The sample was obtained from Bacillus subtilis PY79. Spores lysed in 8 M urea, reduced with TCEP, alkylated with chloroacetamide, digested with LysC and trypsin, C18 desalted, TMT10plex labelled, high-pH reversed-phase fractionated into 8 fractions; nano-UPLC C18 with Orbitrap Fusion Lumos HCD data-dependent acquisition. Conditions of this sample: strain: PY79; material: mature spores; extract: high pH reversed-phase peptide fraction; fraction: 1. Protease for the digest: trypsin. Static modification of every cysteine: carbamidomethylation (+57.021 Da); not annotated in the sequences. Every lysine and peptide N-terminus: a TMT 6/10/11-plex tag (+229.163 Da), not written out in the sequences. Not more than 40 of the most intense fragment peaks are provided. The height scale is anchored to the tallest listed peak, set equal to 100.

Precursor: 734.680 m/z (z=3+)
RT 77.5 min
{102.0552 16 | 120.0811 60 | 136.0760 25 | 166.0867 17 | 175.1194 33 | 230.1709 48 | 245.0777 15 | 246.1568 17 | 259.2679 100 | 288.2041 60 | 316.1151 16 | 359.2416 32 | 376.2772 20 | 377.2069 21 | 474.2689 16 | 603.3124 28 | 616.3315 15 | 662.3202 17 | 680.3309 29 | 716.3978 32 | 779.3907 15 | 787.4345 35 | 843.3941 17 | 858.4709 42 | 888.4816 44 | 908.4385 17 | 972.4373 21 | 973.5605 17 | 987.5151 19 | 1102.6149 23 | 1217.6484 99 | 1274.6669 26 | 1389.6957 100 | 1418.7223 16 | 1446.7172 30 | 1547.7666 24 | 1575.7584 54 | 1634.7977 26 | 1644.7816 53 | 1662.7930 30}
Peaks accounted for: y1 (175.1194); y2 (288.2041); y3 (359.2416); y4 (474.2689); y5 (603.3124); y6 (716.3978); y7 (787.4345); y8 (858.4709); y9 (987.5151); b1 (377.2069); b3 (680.3309); b4 (843.3941); b5 (972.4373); b3-CH4SO (616.3315); b3-H2O (662.3202); b4-CH4SO (779.3907); b5-CH4SO (908.4385); int(EDA) (316.1151); immonium E (102.0552); immonium Y (136.0760); cleaved tag (230.1709)
Putative peptide: M[+15.9949]W[+15.9949]TYENEEAAIEDALR
Posterior probability: 75%